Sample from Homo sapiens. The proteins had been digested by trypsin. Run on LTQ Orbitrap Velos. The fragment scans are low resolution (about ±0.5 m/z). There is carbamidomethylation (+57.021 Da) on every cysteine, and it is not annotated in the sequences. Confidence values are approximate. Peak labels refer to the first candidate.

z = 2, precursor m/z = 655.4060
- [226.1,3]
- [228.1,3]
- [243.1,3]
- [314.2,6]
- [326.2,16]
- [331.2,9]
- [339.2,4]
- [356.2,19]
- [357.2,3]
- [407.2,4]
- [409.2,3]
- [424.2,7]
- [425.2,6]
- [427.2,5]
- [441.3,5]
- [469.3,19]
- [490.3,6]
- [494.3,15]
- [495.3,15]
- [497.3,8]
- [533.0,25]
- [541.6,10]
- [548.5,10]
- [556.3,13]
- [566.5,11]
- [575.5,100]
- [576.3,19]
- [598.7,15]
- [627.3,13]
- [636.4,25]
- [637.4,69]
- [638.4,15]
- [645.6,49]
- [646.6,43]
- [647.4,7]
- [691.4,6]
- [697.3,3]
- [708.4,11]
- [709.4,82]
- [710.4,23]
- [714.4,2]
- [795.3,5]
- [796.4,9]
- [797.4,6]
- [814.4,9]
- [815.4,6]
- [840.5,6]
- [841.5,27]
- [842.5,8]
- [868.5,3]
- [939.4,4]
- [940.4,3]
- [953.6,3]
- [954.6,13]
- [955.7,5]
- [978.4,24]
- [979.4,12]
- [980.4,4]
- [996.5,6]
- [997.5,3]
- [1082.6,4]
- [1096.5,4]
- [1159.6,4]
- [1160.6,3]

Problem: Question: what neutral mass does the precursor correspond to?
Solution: Evaluating 2 × (m/z − 1.00728) gives 1308.797 Da.

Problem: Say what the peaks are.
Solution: 228.1 [b2]; 314.2 [y2]; 339.2 [b3-NH3]; 356.2 [b3]; 357.2 [b3 13C]; 424.2 [y3-H2O]; 441.3 [a4]; 469.3 [b4]; 691.4 [y6-H2O]; 709.4 [y6]; 710.4 [y6 13C]; 840.5 [a8]; 841.5 [y7]; 842.5 [y7 13C]; 868.5 [b8]; 954.6 [y8]; 955.7 [y8 13C]; 996.5 [b9]; 997.5 [b9 13C]; 1082.6 [y9]; 1159.6 [b10]; 1160.6 [b10 13C]

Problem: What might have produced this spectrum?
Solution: LNQLK(+4.03)PGLQYK(+4.03) 99%

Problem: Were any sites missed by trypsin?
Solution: No.

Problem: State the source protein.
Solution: Interleukin enhancer-binding factor 3 (ILF3, Q12906), residues 409 to 419.

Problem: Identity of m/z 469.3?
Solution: That's b4 at m/z 469.3, in other words the first 4 residues (LNQL), charge 1+.

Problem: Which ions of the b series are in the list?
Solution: b2, b3, b4, b8, b9 and b10.